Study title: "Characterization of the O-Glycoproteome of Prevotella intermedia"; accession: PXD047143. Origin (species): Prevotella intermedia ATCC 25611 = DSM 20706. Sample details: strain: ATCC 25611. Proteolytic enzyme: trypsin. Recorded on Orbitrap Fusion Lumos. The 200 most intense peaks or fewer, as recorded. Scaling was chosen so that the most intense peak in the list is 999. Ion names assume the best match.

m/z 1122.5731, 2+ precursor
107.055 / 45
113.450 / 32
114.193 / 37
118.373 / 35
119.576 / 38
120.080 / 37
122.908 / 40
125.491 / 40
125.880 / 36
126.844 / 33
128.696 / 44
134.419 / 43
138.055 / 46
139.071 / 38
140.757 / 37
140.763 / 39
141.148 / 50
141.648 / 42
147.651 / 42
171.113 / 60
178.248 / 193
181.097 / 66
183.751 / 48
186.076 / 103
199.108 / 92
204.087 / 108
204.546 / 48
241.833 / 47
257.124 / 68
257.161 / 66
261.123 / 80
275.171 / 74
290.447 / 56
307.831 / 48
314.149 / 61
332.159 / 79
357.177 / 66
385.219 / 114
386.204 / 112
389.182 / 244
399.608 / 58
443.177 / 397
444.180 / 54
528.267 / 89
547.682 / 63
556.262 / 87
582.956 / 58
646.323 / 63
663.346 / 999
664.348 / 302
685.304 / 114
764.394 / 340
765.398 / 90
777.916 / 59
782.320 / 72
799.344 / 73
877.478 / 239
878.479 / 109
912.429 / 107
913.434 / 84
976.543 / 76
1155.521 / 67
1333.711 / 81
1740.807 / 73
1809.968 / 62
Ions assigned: 275.17 [y2], 663.35 [y5], 764.39 [y6], 877.48 [y7], 976.54 [y8], 199.11 [b2], 443.18 [b4], 556.26 [b5], 685.30 [b6], 799.34 [b7], 912.43 [b8], 1155.52 [b10], 257.16 [y2-H2O], 385.22 [y3-H2O], 386.20 [y3-NH3], 646.32 [y5-NH3], 181.10 [b2-H2O], 782.32 [b7-NH3], 171.11 [a2], 528.27 [a5], 257.12 [internal QQ], 261.12 [internal PY], 357.18 [internal LEN], 389.18 [internal PYQ], 444.18 [b4 isotope], 664.35 [y5 isotope], 765.40 [y6 isotope], 878.48 [y7 isotope], 913.43 [b8 isotope]
Call: PTEDLENLENLVLTPYQQK (99%)
Monoisotopic mass: 2243.1321 Da; Error: -0.2 ppm; Explained intensity: 69%; Backbone bonds with an ion: 12 of 18; Specificity: one end was not made by the enzyme; Order taken from the database: P1-T2, E3-D4, E9-N10, P15-Q17, Q18-K19